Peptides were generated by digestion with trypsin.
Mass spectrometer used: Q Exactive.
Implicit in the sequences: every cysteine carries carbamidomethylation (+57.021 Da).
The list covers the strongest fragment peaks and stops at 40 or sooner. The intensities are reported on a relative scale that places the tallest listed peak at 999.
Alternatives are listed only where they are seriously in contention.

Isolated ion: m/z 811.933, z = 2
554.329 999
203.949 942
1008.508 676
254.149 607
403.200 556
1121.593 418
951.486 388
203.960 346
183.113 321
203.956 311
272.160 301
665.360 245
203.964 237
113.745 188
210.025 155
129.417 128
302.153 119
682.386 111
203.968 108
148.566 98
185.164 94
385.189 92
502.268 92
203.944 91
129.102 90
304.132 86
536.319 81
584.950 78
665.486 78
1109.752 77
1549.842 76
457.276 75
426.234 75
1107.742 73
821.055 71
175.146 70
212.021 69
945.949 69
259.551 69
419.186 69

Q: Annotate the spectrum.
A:
mz,ion
554.329,y6
1008.508,y11
254.149,b3-18
403.200,b4
1121.593,y12
951.486,y10
183.113,b2-18
272.160,b3
665.360,y7-17
302.153,AMV internal
682.386,y7
385.189,b4-18
502.268,b5
129.102,y1-18
304.132,TAM internal
457.276,y5

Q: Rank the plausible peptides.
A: VTAMVLGPGDQPPAAAK - secure

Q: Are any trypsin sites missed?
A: Zero.

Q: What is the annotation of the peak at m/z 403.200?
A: Peak m/z 403.200 -> b4: the first 4 residues (VTAM), charge 1+.